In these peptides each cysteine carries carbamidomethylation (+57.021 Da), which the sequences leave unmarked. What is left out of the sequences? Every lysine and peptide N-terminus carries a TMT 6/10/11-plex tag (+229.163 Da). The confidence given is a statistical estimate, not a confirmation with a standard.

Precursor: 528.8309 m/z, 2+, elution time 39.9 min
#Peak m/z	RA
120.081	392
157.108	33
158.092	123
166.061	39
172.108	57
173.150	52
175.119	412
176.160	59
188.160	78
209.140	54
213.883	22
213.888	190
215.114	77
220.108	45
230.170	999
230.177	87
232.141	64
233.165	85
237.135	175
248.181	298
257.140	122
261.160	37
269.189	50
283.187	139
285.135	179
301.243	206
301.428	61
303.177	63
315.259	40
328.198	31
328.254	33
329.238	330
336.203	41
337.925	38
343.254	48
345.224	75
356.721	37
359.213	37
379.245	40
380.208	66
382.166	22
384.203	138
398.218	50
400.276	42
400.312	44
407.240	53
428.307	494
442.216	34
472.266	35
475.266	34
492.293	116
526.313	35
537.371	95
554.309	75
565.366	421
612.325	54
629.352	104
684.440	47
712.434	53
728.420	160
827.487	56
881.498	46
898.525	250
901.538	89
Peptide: VVHFLGR - 0.99
Elemental formula: C47[13C]4H82N13[15N]O10 | Calculated mass: 1055.6443 Da | Cleavages seen: 6 of 6 | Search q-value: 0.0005
Peak labels: 120.081: imm(F) | 157.108: y1-H2O | 158.092: y1-NH3 | 175.119: y1 | 209.140: int. VH-CO | 215.114: y2-NH3 | 230.170: intact tag | 232.141: y2 | 233.165: int. FL-CO | 237.135: int. VH | 257.140: int. HF-CO | 261.160: int. FL | 285.135: int. HF | 301.243: a1 | 328.198: y3-NH3 | 329.238: b1 | 345.224: y3 | 356.721: b4 2+ | 384.203: int. VHF | 398.218: int. HFL | 400.312: a2 | 428.307: b2 | 475.266: y4-NH3 | 492.293: y4 | 537.371: a3 | 565.366: b3 | 612.325: y5-NH3 | 629.352: y5 | 684.440: a4 | 712.434: b4 | 728.420: y6

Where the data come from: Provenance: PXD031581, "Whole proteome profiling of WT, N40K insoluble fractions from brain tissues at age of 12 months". Origin (species): Mus musculus. Conditions of this sample: run type: fraction series; material: hippocampus; time: 12 months of age; extract: RIPA-insoluble fraction (8 M urea, 2% SDS); tmt mix: wild type and N40K transgenic; fraction: 32. Protease used: trypsin. The peptide ions were fragmented by HCD; the mass spectrometer was Q Exactive HF.